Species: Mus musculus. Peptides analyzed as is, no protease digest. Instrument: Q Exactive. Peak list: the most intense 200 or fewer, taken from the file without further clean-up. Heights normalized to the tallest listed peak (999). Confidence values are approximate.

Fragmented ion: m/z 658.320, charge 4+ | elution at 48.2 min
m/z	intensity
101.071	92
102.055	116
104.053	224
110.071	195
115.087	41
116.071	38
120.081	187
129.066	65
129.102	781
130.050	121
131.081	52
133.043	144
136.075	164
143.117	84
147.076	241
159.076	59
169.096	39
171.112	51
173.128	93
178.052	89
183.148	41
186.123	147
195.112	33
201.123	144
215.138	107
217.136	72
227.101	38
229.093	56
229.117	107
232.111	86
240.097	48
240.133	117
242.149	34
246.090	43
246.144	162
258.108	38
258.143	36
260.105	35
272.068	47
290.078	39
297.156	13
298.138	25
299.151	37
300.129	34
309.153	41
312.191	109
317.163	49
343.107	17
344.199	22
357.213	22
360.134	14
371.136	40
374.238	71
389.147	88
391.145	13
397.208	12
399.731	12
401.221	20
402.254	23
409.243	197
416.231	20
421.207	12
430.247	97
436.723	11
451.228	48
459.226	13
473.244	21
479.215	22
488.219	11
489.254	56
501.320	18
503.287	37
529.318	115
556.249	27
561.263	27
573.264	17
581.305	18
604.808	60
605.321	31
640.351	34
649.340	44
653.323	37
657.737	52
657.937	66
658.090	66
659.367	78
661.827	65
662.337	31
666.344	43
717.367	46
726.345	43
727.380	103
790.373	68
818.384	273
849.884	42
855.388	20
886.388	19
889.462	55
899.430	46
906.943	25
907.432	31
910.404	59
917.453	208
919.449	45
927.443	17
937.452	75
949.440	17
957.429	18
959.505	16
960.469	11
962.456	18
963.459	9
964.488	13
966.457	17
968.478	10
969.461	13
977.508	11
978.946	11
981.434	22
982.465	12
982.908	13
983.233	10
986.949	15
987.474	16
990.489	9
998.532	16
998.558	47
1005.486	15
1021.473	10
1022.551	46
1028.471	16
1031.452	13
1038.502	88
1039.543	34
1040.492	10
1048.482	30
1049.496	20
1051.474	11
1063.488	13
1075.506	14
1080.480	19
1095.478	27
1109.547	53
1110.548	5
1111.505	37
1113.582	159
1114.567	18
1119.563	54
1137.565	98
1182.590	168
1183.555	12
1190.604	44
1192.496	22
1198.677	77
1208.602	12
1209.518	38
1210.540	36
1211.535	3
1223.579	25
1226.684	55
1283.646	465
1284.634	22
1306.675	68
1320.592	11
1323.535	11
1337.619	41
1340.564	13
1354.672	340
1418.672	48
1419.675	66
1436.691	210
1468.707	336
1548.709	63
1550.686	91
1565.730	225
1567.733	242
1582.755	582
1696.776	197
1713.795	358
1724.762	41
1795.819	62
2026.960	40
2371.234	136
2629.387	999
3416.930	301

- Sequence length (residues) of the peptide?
  Its length is 22 residues.

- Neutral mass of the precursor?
  Neutral mass: 2629.251 Da; formula: (m/z − 1.00728) × 4.

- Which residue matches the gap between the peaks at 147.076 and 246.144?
  The gap amounts to 99.068; the matching residue is valine (V) at residue mass 99.068.

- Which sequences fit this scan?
  GKMIVEC(cam)VMNNATC(cam)TRVYEKVQ
Probability correct: 99%

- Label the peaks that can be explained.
  101.071: imm(Q)
102.055: imm(E)
104.053: imm(M)
129.066: y1-18
130.050: y1-17
133.043: imm(C(cam))
136.075: imm(Y)
147.076: y1
169.096: b2-17
186.123: b2
229.093: int NN
229.117: y2-17
232.111: int C(cam)V-28
240.133: int EK-18
246.090: int MN
246.144: y2
258.143: int EK
260.105: int C(cam)V
272.068: int EC(cam)-18
290.078: int EC(cam)
299.151: b3-18
300.129: int NNA
317.163: b3
344.199: int MIV
357.213: y3-17
360.134: int MNN
371.136: int VEC(cam)-18
374.238: y3
389.147: int VEC(cam)
391.145: int C(cam)VM
402.254: a4
421.207: int YEK
430.247: b4
459.226: b8^2+
473.244: int MIVE
488.219: int VEC(cam)V
501.320: a5
529.318: b5
573.264: b10-17^2+
640.351: b6-18
666.344: y5
726.345: y12-17^2+
818.384: b7
889.462: a8
906.943: y15^2+
917.453: b8
986.949: y16^2+
1022.551: y8
1051.474: y17^2+
1182.590: y9
1283.646: y10
1354.672: y11
1468.707: y12
1565.730: y13-17
1582.755: y13
1696.776: y14-17
1713.795: y14

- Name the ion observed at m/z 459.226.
  For m/z 459.226, the assignment is b8^2+: the first 8 residues (GKMIVECV), charge 2+.

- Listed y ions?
  y1, y2, y3, y5, y8, y9, y10, y11, y12, y13, y14, y15, y16 and y17.

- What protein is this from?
  Fatty acid-binding protein 5 (Fabp5, Q05816), residues 114 to 135.